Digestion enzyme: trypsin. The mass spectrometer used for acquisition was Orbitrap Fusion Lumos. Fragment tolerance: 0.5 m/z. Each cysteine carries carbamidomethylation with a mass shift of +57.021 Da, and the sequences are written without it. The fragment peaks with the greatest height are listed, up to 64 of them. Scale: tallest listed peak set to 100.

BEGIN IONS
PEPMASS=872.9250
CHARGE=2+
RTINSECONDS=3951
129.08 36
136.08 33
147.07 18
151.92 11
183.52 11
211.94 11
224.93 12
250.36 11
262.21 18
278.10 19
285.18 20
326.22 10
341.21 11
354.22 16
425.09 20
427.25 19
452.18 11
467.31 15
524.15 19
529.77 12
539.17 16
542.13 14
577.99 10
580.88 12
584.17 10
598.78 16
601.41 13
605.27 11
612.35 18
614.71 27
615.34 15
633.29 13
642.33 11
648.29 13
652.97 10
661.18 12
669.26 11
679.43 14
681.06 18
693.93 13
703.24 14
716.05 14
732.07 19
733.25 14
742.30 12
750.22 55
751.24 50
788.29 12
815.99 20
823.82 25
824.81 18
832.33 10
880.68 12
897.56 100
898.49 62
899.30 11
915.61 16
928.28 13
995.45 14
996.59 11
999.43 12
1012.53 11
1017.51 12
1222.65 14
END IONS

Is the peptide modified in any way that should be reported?
Yes. What should be reported: phosphorylation on S3.

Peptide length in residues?
Peptide length = 14 residues.

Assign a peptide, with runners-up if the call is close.
1. RKS(ph)ITTIDPNNYDK - good

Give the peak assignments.
897.56  b8-H3PO4
898.49  b8-H3PO4 iso1
750.22  y6
129.08  a1
136.08  Imm-Y
823.82  precursor-H3PO4++
425.09  y3
285.18  b2
147.07  y1
262.21  y2
354.22  b3-H3PO4
539.17  y4
467.31  b4-H3PO4
1222.65  b11-H3PO4
995.45  b8
648.29  b5-H2O
452.18  b3
669.26  b6-H3PO4
996.59  b8 iso1

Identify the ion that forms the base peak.
mz=897.56; ion=b8-H3PO4; description=the first 8 residues (RKSITTID), charge 1+ after loss of phosphoric acid

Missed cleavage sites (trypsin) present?
2, on the C-terminal side of R1 and K2.

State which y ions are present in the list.
y1, y2, y3, y4 and y6.